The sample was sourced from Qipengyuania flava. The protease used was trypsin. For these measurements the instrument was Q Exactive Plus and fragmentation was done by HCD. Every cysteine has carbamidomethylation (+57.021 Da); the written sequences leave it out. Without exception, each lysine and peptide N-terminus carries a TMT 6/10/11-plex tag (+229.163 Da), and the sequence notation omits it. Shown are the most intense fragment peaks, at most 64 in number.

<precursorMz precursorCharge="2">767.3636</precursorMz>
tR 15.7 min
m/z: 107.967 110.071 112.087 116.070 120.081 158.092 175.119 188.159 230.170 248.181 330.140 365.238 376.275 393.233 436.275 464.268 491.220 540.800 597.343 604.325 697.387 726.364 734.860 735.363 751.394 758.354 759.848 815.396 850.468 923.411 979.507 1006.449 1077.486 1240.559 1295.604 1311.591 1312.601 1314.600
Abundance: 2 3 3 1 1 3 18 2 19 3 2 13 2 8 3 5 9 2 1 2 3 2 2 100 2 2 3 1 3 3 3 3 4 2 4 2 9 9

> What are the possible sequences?
YAM[Oxidation]GFVEGSGDR [99%]

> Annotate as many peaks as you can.
175.119 (y1) | 491.220 (y5) | 923.411 (y9) | 393.233 (b1) | 464.268 (b2) | 815.396 (b5) | 158.092 (y1-NH3) | 330.140 (y3-NH3) | 604.325 (b4-CH4SO) | 751.394 (b5-CH4SO) | 850.468 (b6-CH4SO) | 979.507 (b7-CH4SO) | 1295.604 (b11-CH4SO) | 365.238 (a1) | 436.275 (a2) | 735.363 (parent-CH4SO^2) | 758.354 (parent-H2O^2) | 112.087 (imm(R-NH3)) | 120.081 (imm(F)) | 230.170 (tag ion)

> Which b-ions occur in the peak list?
b1, b2 and b5.

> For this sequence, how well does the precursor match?
Calculated m/z 767.3639 implies an error of -0.4 ppm.